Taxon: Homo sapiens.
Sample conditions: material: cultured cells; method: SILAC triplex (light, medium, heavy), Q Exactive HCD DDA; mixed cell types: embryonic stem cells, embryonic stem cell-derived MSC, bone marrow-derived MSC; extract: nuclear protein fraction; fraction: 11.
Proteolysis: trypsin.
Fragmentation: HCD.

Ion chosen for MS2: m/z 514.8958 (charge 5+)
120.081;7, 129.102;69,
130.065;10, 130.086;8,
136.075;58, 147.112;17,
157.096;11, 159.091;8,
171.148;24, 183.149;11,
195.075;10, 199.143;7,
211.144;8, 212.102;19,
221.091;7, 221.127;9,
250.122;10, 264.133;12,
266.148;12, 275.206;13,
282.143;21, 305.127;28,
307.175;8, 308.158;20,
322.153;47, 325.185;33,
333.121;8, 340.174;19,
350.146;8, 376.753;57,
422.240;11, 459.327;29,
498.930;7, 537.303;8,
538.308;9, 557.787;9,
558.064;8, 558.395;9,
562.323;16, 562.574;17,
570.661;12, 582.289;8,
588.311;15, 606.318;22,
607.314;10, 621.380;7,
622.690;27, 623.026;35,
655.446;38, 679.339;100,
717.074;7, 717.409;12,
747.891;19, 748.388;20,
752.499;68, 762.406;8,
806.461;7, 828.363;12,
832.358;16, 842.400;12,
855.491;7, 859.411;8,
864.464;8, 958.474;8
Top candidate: NPLPPSVGVVDKKEETQPPVALKK 0.99
Chemical formula: C116H196N30O35
Theoretical neutral mass: 2569.4479 Da
Precursor error: -2.1 ppm
Intensity explained: 50%
From protein: SERPINE1 mRNA-binding protein 1 (SERBP1, Q8NC51)
Protein positions: 80-103
Organism: Homo sapiens
Observed mass: 2569.443 Da
Residues whose order the peaks leave open: N1-P2, P5-S6, V10-Q17, A21-L22
Interpreted peaks: 129.102 = y1-H2O; 752.499 = y7; 376.753 = y7++; 655.446 = y6; 623.026 = y17+++ 13C; 325.185 = b3; 459.327 = y4; 622.690 = y17+++; 606.318 = b6; 282.143 = internal-PPS; 308.158 = b3-NH3; 212.102 = b2; 147.112 = y1; 588.311 = b6-H2O; 275.206 = y2; 717.409 = y20+++ 13C; 570.661 = y15+++; 264.133 = internal-PPS-H2O; 422.240 = b4; 195.075 = b2-NH3; 558.395 = y5; 762.406 = b8; 537.303 = internal-PPSVGV; 130.086 = y1-NH3; 307.175 = b3-H2O; 717.074 = y20+++; 855.491 = y15++